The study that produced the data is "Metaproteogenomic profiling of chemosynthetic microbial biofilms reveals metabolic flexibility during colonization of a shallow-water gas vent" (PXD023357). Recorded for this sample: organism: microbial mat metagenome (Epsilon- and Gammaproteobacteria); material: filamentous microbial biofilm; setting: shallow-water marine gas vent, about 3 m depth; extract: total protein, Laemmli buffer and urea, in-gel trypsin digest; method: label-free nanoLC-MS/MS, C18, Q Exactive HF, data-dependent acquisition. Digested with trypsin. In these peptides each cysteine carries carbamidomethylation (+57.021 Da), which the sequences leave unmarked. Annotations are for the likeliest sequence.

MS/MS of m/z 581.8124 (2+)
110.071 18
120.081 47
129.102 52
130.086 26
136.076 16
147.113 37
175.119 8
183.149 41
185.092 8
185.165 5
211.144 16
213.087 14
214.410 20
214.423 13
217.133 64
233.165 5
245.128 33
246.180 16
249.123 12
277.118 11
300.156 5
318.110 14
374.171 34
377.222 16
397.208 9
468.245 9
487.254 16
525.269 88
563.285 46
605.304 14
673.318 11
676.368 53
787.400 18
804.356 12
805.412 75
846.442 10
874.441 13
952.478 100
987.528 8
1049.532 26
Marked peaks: 147.113 (y1 +K), 246.180 (y2 +V), 377.222 (y3 +M), 563.285 (y5 +GE), 676.368 (y6 +I), 805.412 (y7 +E), 952.478 (y8 +F), 1049.532 (y9 +P), 525.269 (y9(2+)), 211.144 (b2 +LP), 487.254 (b4 +FE), 129.102 (y1-18), 130.086 (y1-17), 787.400 (y7-18), 183.149 (a2), 217.133 (int(PF-28)), 245.128 (int(PF)), 249.123 (int(FE-28)), 277.118 (int(FE)), 300.156 (int(EIG)), 318.110 (int(GEM)), 374.171 (int(PFE)), 673.318 (int(PFEIGE)), 120.081 (immonium F)
Rank 1: LPFEIGEMVK
ID confidence: 99%
PTMs: none; Measured neutral mass: 1161.610 Da; Residues the ladder does not order: G6-E7